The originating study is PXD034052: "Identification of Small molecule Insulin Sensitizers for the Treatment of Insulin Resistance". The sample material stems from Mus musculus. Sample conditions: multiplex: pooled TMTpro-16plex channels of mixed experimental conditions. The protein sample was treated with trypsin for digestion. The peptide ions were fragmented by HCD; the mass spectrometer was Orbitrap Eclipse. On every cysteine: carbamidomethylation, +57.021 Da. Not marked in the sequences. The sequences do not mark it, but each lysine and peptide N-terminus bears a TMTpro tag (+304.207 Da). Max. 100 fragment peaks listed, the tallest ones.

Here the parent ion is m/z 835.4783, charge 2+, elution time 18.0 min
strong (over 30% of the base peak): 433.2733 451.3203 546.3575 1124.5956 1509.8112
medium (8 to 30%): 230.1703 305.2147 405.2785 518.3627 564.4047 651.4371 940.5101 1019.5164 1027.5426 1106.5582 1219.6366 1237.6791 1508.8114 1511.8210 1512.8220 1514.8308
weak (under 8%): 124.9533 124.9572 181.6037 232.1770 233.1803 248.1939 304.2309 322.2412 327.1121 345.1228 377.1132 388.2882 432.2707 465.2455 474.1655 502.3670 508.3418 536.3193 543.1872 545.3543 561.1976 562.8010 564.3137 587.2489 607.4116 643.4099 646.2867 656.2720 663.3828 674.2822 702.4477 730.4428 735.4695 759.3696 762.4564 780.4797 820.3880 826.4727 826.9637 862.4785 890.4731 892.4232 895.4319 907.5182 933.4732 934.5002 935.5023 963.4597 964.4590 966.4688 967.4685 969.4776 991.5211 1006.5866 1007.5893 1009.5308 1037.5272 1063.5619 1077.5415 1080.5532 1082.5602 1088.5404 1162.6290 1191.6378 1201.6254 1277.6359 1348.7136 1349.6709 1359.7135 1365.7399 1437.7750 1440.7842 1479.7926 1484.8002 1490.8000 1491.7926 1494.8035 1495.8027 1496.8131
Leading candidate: QLPSCESLK (99%)
Mods: only the fixed ones
Calculated mass: 1668.9366 Da
Error: +3.3 ppm
Matched intensity: 62%
Cleavages seen: 8 of 8
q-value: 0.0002
Source protein: Phosphoglycerate mutase 1 (Pgam1, Q9DBJ1)
Taxon: Mus musculus
Fragment annotation:
- intact tag, 305.2147
- int PSC-18, 327.1121
- int PSC, 345.1228
- int SCE, 377.1132
- a1, 405.2785
- b1, 433.2733
- y1, 451.3203
- int PSCE, 474.1655
- a2, 518.3627
- b2, 546.3575
- int PSCES, 561.1976
- y7^2, 562.8010
- y2, 564.4047
- b3, 643.4099
- y3, 651.4371
- int PSCESL, 674.2822
- a4, 702.4477
- b4, 730.4428
- y4, 780.4797
- prec-18^2, 826.4727
- prec-17^2, 826.9637
- a5, 862.4785
- b5, 890.4731
- y5, 940.5101
- a6, 991.5211
- y6-18, 1009.5308
- b6, 1019.5164
- y6, 1027.5426
- b7-18, 1088.5404
- b7, 1106.5582
- y7, 1124.5956
- a8, 1191.6378
- b8-18, 1201.6254
- b8, 1219.6366
- y8, 1237.6791